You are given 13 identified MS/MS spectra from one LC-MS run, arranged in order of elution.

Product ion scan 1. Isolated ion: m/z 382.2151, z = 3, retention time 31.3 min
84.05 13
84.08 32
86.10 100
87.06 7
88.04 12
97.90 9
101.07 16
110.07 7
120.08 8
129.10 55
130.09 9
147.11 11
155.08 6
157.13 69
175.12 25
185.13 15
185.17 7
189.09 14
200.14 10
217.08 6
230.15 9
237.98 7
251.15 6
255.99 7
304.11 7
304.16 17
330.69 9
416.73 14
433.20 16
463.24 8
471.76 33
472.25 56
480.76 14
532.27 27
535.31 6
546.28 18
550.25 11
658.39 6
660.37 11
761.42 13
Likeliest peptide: ALQATKVEER (99%)
PTMs: none
Marked peaks: y1+ = 175.12; y2+ = 304.16; y3+ = 433.20; y4+ = 532.27; y5+ = 660.37; y5++ = 330.69; y6+ = 761.42; y7++ = 416.73; y8++ = 480.76; b2+ = 185.13; y8-H2O++ = 471.76; y8-NH3++ = 472.25; a2+ = 157.13; int. TK = 230.15; imm(E-H2O) = 84.05; imm(K-NH3) = 84.08; imm(L/I) = 86.10; imm(Q) = 101.07

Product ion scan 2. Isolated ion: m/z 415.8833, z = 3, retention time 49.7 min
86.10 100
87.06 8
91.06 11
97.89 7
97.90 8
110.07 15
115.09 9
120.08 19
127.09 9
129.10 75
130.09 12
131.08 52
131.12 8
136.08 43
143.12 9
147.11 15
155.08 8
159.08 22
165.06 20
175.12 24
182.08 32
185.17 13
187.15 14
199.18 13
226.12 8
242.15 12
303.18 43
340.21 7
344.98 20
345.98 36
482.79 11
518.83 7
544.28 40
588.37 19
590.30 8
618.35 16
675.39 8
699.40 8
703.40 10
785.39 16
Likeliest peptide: SAPRAPTFDQR (90%)
PTMs: none
Marked peaks: y1+ = 175.12; y2+ = 303.18; y9++ = 544.28; b2+ = 159.08; a2+ = 131.08; imm(F) = 120.08

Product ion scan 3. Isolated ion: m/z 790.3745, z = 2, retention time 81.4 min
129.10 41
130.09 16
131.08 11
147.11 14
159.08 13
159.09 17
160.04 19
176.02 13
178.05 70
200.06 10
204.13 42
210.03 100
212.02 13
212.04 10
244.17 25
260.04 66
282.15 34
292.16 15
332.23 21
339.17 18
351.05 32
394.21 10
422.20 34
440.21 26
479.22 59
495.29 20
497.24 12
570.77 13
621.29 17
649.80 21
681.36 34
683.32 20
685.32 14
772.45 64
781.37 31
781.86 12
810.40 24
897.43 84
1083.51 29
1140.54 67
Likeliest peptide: (-17.03)-QVAGTGWSEGEYKGK (99%)
PTMs: cyclisation to pyroglutamate on the N-terminus
Marked peaks: y1+ = 147.11; y2+ = 204.13; y3+ = 332.23; y4+ = 495.29; y6+ = 681.36; y7+ = 810.40; y8+ = 897.43; y9+ = 1083.51; y10+ = 1140.54; y10++ = 570.77; y11++ = 621.29; y12++ = 649.80; y13++ = 685.32; b3+ = 282.15; b4+ = 339.17; b5+ = 440.21; b6+ = 497.24; b7+ = 683.32; y1-H2O+ = 129.10; y1-NH3+ = 130.09; b5-H2O+ = 422.20; b6-H2O+ = 479.22; precursor-H2O++ = 781.37; precursor-NH3++ = 781.86; int. GT-CO = 131.08; int. GT = 159.08; int. YK = 292.16; imm(W) = 159.09

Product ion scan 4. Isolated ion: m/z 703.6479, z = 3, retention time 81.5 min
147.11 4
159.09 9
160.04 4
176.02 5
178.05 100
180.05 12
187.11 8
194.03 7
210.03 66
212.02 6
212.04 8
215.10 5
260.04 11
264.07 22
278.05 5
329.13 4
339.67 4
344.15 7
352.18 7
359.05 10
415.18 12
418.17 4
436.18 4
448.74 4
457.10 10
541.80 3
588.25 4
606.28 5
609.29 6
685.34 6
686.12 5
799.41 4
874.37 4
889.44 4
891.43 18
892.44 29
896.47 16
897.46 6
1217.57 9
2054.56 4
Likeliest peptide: QSHPNPC(+57.02)APGSSWPGIEC(+57.02)K (90%)
PTMs: carbamidomethylation on C7 and carbamidomethylation on C18
Marked peaks: y1+ = 147.11; y3+ = 436.18; y6++ = 352.18; y7+ = 889.44; y11+ = 1217.57; y11++ = 609.29; y3-H2O+ = 418.17; y6-H2O+ = 685.34; b8-H2O+ = 874.37; imm(W) = 159.09

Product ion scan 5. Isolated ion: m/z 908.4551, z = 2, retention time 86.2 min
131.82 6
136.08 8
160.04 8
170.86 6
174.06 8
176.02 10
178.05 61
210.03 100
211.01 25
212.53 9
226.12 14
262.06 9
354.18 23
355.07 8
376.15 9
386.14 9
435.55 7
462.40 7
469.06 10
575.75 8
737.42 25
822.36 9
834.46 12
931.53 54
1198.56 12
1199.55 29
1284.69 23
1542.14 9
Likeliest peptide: (+42.01)-METQPQQPPPPPVAEK (90%)
PTMs: acetylation on the N-terminus
Marked peaks: y7+ = 737.42; y8+ = 834.46; y9+ = 931.53; y12+ = 1284.69; b1+ = 174.06; b3-H2O+ = 386.14; a3+ = 376.15; int. QPQ = 354.18

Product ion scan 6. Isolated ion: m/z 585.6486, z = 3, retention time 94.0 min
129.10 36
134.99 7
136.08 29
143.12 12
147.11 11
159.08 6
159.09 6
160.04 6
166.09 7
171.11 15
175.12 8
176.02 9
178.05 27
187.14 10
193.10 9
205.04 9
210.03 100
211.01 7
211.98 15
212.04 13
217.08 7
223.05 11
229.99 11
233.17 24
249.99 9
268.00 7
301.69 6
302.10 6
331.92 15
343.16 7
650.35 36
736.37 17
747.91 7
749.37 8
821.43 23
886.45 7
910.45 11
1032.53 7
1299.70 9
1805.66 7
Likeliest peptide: IGLGDPAVNKC(+57.02)C(+57.02)PLLK (90%)
PTMs: carbamidomethylation on C11 and carbamidomethylation on C12
Marked peaks: y1+ = 147.11; y3++ = 187.14; y8+ = 1032.53; y11+ = 1299.70; y11++ = 650.35; y13++ = 736.37; y15++ = 821.43; b2+ = 171.11; y1-H2O+ = 129.10; a2+ = 143.12; int. GLGD = 343.16

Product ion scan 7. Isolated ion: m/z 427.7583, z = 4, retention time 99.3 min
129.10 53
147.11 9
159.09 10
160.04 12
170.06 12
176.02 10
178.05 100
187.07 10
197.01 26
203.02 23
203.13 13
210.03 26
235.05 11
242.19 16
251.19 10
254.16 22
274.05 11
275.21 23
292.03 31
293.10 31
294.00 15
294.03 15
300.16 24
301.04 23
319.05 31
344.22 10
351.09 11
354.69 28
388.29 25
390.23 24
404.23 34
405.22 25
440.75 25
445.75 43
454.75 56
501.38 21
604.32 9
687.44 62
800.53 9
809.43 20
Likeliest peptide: RPKPGGDVTIGELLKK (99%)
PTMs: none
Marked peaks: y1+ = 147.11; y2+ = 275.21; y3+ = 388.29; y4+ = 501.38; y4++ = 251.19; y6+ = 687.44; y6++ = 344.22; y7+ = 800.53; b2+ = 254.16; b7++ = 354.69; b8++ = 404.23; b9++ = 454.75; b12++ = 604.32; y1-H2O+ = 129.10; b9-H2O++ = 445.75; int. IGE = 300.16

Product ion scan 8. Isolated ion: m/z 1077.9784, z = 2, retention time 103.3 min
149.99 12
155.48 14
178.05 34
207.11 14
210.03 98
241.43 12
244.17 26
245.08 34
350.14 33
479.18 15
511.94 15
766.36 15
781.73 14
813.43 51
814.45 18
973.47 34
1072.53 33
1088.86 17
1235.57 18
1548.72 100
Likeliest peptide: SFDEQPDTYVC(+57.02)PQC(+57.02)IAPK (90%)
PTMs: carbamidomethylation on C11 and carbamidomethylation on C14
Marked peaks: y2+ = 244.17; y7+ = 813.43; y8+ = 973.47; y9+ = 1072.53; y10+ = 1235.57; y13+ = 1548.72; b3+ = 350.14; b4+ = 479.18; y13-NH3++ = 766.36; a2+ = 207.11; int. DE = 245.08

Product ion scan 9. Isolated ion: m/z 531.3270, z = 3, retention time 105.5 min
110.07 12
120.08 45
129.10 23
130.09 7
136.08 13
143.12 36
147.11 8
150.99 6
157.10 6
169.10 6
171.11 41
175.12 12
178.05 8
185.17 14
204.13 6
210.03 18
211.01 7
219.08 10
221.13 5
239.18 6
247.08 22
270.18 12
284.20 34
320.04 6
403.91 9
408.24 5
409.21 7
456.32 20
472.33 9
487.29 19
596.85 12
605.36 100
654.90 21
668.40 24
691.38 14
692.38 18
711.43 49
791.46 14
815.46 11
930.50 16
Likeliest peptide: AVLVPALQGRDIIAR (90%)
PTMs: none
Marked peaks: y1+ = 175.12; y4+ = 472.33; y11++ = 605.36; y12++ = 654.90; y13++ = 711.43; b2+ = 171.11; b3+ = 284.20; y11-NH3++ = 596.85; a2+ = 143.12; int. PA = 169.10

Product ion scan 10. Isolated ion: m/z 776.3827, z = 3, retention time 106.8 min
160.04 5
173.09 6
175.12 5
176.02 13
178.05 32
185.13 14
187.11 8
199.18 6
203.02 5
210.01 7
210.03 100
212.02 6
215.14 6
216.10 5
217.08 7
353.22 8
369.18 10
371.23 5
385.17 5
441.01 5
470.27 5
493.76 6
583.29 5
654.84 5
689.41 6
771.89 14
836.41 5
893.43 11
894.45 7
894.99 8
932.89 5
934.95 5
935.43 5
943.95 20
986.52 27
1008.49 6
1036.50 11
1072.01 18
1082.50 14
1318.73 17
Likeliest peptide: ALAGQTNESFFTANADALSSRR (90%)
PTMs: none
Marked peaks: y1+ = 175.12; y6+ = 689.41; y12++ = 654.84; y14++ = 771.89; y15++ = 836.41; y16++ = 893.43; y17++ = 943.95; y19++ = 1036.50; y20++ = 1072.01; b2+ = 185.13; y17-H2O++ = 934.95; y17-NH3++ = 935.43

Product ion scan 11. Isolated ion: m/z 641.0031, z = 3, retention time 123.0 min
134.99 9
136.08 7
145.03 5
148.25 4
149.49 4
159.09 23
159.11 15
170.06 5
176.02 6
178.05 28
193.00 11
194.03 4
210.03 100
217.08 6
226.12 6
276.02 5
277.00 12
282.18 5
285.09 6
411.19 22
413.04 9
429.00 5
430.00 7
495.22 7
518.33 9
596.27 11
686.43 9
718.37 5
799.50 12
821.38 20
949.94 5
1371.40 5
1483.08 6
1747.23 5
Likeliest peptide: KYLLPALWDPQTSTC(+57.02)K (90%)
PTMs: carbamidomethylation on C15
Marked peaks: y4+ = 495.22; y5+ = 596.27; y7+ = 821.38; y7++ = 411.19; b4+ = 518.33; b6+ = 686.43; b7+ = 799.50; int. LPA = 282.18; imm(Y) = 136.08; imm(W) = 159.09

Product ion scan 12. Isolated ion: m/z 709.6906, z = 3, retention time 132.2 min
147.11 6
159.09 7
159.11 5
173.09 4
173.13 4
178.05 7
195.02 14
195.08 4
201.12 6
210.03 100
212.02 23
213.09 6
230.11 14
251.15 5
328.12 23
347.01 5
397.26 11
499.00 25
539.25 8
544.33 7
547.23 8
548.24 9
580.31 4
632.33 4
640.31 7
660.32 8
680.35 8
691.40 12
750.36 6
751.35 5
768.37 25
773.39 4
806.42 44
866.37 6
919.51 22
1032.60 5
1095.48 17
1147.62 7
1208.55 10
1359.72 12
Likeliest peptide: TQTTHAQPDDLIDFFHLK (99%)
PTMs: none
Marked peaks: y1+ = 147.11; y3+ = 397.26; y4+ = 544.33; y5+ = 691.40; y6+ = 806.42; y7+ = 919.51; y8+ = 1032.60; y9+ = 1147.62; y11+ = 1359.72; y11++ = 680.35; b2+ = 230.11; b6+ = 640.31; b7+ = 768.37; b10+ = 1095.48; b10++ = 548.24; b11+ = 1208.55; b2-NH3+ = 213.09; b7-H2O+ = 750.36; b7-NH3+ = 751.35; int. HL = 251.15; int. PDD = 328.12; int. DFFH = 547.23

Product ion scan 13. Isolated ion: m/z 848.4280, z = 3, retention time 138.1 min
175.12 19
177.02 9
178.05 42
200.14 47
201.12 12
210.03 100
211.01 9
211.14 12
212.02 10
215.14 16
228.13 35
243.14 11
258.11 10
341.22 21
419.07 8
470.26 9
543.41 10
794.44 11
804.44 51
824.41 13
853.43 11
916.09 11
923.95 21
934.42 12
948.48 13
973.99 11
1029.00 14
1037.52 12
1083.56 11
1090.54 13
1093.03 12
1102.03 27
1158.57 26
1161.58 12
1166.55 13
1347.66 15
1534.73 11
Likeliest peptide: NLLEQVEALGEEGKVDEAEALMR (90%)
PTMs: none
Marked peaks: y1+ = 175.12; y8+ = 934.42; y10+ = 1161.58; y12+ = 1347.66; y17++ = 923.95; y19++ = 1037.52; y20++ = 1102.03; y21++ = 1158.57; b2+ = 228.13; b3+ = 341.22; b4+ = 470.26; y19-NH3++ = 1029.00; y20-H2O++ = 1093.03; a2+ = 200.14; int. LE-CO = 215.14; int. LE = 243.14; int. EQ = 258.11

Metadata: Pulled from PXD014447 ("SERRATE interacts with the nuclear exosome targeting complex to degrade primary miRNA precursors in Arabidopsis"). The sample was sourced from Arabidopsis thaliana. Co-immunoprecipitation with tagged NEXT complex subunits (ZCCHC8A, ZCCHC8B, RBM7) and SERRATE from Arabidopsis flowers was used to identify interaction partners, compared with control IPs in wild-type Col-0. The study tests whether SERRATE recruits the nuclear exosome targeting complex to degrade primary miRNA precursors. Proteolysis was carried out with trypsin. The mass spectrometer was Q Exactive.